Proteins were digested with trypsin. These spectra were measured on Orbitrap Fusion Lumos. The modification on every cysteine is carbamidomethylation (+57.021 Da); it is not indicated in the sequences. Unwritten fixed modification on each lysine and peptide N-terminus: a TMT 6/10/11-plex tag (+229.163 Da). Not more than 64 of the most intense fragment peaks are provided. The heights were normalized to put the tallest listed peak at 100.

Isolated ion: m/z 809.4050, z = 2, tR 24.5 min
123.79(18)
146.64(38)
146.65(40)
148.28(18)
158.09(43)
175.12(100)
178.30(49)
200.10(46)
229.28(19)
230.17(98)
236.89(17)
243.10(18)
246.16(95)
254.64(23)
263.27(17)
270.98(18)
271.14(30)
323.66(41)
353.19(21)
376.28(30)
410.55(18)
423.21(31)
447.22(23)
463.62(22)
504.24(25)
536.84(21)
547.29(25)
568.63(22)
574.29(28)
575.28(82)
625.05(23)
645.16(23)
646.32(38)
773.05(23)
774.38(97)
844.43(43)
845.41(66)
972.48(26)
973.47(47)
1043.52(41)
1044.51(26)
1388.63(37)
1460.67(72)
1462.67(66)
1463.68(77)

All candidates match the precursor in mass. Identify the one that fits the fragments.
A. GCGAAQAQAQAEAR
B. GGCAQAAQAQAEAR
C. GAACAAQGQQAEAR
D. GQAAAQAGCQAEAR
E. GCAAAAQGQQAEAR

Answer: A
Matched b and y ions: 14 for A, 11 for B, 4 for C, 4 for D and 5 for E.

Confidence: 99%
Annotation:
158.09  y1-NH3
175.12  y1
200.10  AQ internal
230.17  whole tag
246.16  y2
271.14  AAQ internal
447.22  b2
504.24  b3
547.29  a4
574.29  y5
575.28  b4
646.32  b5
774.38  b6
844.43  y8
845.41  b7
972.48  y9
973.47  b8
1043.52  y10
1044.51  b9